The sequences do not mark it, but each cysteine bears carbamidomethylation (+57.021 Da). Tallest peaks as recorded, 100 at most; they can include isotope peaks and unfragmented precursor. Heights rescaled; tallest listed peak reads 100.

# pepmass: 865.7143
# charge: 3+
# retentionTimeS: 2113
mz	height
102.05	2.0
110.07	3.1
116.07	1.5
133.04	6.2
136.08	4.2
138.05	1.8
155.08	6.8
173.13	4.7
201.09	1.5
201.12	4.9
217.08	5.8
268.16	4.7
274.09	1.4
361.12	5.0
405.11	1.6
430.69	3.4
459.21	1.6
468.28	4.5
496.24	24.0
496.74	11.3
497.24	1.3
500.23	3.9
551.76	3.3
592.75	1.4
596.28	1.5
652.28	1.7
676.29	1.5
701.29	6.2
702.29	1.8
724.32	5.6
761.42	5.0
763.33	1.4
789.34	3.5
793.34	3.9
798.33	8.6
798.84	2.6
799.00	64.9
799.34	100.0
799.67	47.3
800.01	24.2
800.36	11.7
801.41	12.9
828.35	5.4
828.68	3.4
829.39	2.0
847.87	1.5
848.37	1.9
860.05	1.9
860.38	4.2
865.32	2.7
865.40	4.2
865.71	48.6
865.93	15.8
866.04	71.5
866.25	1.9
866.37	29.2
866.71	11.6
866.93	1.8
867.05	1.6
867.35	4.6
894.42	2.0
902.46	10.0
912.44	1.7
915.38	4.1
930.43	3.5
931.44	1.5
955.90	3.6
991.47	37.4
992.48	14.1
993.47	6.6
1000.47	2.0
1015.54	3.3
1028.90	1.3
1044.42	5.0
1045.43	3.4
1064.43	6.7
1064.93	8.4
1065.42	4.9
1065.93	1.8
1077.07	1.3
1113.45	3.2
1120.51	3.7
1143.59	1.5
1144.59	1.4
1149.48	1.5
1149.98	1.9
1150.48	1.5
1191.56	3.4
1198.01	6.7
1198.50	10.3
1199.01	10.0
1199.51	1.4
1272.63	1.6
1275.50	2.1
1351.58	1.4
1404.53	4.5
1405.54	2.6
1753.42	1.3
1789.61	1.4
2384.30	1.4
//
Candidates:
- LSPGLGCTDVDECAEPGLSHCHAL - 99%
Modifications: only the fixed ones; Elemental formula: C106H167N31O39S3; Calculated monoisotopic mass: 2594.1200 Da; Precursor mass error: +0.4 ppm; Matched intensity: 78%; Bond coverage: 13 of 23; Measured neutral mass: 2594.121 Da; Residues whose order the peaks leave open: L1-S2, G4-L5, G6-C7, T8-D9, D11-E12, G17-L18, S19-H20, C21-L24
Explained peaks:
m/z 102.05: immonium E
m/z 110.07: immonium H
m/z 133.04: immonium C(cam)
m/z 173.13: a2
m/z 201.12: b2
m/z 268.16: internal PGL
m/z 361.12: internal ECA
m/z 405.11: internal DEC
m/z 468.28: b5
m/z 496.24: y9(2+)
m/z 496.74: y9(2+) M+1
m/z 497.24: y9(2+) M+2
m/z 500.23: y4
m/z 551.76: y10-H2O(2+)
m/z 596.28: y11(2+)
m/z 652.28: internal PGLSHC
m/z 676.29: y12(2+)
m/z 724.32: y6
m/z 798.33: y14(2+)
m/z 798.84: y14(2+) M+1
m/z 799.00: y22(3+)
m/z 799.34: y22(3+) M+1
m/z 799.67: y22(3+) M+2
m/z 800.01: y22(3+) M+3
m/z 847.87: y15(2+)
m/z 848.37: y15(2+) M+1
m/z 860.05: precursor-NH3(3+)
m/z 860.38: precursor-NH3(3+) M+1
m/z 865.71: precursor(3+)
m/z 866.04: precursor(3+) M+1
m/z 866.37: precursor(3+) M+2
m/z 866.71: precursor(3+) M+3
m/z 894.42: y8
m/z 955.90: y17(2+)
m/z 991.47: y9
m/z 992.48: y9 M+1
m/z 993.47: y9 M+2
m/z 1000.47: b10
m/z 1064.43: y19(2+)
m/z 1064.93: y19(2+) M+1
m/z 1065.42: y19(2+) M+2
m/z 1065.93: y19(2+) M+3
m/z 1120.51: y10
m/z 1149.48: y21(2+)
m/z 1149.98: y21(2+) M+1
m/z 1150.48: y21(2+) M+2
m/z 1191.56: y11
m/z 1198.01: y22(2+)
m/z 1198.50: y22(2+) M+1
m/z 1199.01: y22(2+) M+2
m/z 1199.51: y22(2+) M+3
m/z 1351.58: y12

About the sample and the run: Sample species: Homo sapiens. Conditions of this sample: material: urine. Dissociation method: HCD.